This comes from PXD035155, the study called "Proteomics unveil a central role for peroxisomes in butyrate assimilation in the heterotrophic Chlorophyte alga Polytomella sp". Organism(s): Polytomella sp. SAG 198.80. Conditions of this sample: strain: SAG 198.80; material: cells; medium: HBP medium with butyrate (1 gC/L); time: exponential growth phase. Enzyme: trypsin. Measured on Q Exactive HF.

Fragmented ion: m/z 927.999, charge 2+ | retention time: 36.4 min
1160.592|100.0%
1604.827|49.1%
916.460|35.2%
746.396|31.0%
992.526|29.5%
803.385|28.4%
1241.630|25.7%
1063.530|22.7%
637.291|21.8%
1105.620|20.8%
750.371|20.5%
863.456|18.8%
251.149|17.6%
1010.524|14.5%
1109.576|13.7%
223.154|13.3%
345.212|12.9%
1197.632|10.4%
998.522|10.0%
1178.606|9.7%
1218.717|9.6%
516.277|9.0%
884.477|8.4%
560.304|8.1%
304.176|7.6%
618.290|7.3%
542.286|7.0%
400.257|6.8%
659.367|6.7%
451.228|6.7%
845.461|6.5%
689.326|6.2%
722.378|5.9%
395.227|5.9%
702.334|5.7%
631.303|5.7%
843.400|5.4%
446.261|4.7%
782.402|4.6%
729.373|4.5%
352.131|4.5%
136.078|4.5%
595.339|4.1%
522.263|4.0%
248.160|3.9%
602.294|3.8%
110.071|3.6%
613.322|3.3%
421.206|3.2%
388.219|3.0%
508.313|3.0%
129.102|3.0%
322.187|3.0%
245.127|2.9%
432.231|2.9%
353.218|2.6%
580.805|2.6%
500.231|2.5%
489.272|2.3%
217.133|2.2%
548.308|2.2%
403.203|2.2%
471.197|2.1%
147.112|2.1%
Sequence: HLAEADIIFVSVNTPTK (confidence 99%)
Formula: C84H135N21O26
Calculated monoisotopic mass: 1853.9887 Da
Intensity explained: 51%
Bonds covered: 15 of 16
From protein: UDP-glucose 6-dehydrogenase (PPAR00522_LOCUS13861, A0A7S0YIZ8)
Observed mass: 1853.983 Da
Fragment annotation:
m/z 147.112: y_1 +K
m/z 248.160: y_2 +T
m/z 345.212: y_3 +P
m/z 446.261: y_4 +T
m/z 560.304: y_5 +N
m/z 659.367: y_6 +V
m/z 746.396: y_7 +S
m/z 845.461: y_8 +V
m/z 992.526: y_9 +F
m/z 1105.620: y_10 +I
m/z 1218.717: y_11 +I
m/z 1604.827: y_15
m/z 251.149: b_2 +HL
m/z 322.187: b_3 +A
m/z 451.228: b_4 +E
m/z 522.263: b_5 +A
m/z 637.291: b_6 +D
m/z 750.371: b_7 +I
m/z 863.456: b_8 +I
m/z 432.231: b_8(2+)
m/z 1010.524: b_9 +F
m/z 1109.576: b_10 +V
m/z 129.102: y_1-H2O
m/z 542.286: y_5-H2O
m/z 729.373: y_7-NH3
m/z 304.176: b_3-H2O
m/z 1178.606: b_11-H2O
m/z 223.154: a_2
m/z 722.378: a_7
m/z 110.071: imm H